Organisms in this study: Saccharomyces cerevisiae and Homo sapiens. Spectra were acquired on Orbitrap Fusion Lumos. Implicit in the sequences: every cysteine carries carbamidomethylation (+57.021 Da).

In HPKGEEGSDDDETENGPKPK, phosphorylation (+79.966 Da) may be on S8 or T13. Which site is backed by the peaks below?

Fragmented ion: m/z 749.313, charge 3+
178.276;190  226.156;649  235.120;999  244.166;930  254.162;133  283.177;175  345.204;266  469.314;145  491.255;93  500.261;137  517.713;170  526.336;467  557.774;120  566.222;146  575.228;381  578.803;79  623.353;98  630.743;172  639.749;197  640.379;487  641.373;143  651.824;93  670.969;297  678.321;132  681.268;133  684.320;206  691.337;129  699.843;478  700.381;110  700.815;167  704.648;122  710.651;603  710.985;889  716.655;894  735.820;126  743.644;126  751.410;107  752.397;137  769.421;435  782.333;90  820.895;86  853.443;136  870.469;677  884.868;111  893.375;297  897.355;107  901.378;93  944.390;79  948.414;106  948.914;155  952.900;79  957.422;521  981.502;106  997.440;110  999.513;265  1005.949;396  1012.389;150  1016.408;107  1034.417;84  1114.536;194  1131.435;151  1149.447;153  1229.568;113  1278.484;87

The evidence from y8 at 870.469, y9 at 999.513 and y10 at 1114.536 fits S8 and not T13. The modification resides on S8; written in full, HPKGEEGS[+79.9663]DDDETENGPKPK.

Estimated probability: 0.99
Labelled peaks:
  226.156 y2-H2O
  235.120 b2
  244.166 y2
  283.177 int. PKG
  345.204 b3-H2O
  469.314 y4
  491.255 y9-H2O^2
  500.261 y9^2
  517.713 b10-H3PO4^2
  526.336 y5
  557.774 y10^2
  575.228 b11-H3PO4^2
  623.353 y6-NH3
  639.749 b12-H3PO4^2
  640.379 y6
  641.373 y6+i
  678.321 b6
  716.655 p-H3PO4^3
  735.820 y14-H3PO4^2
  743.644 p-NH3^3
  751.410 y7-H2O
  752.397 y7-NH3
  769.421 y7
  853.443 y8-NH3
  870.469 y8
  893.375 y17-H3PO4^2
  952.900 b18-H3PO4^2
  957.422 y18-H3PO4^2
  981.502 y9-H2O
  999.513 y9
  1005.949 y19-H3PO4^2
  1034.417 b10-H3PO4
  1114.536 y10
  1149.447 b11-H3PO4
  1229.568 y11
  1278.484 b12-H3PO4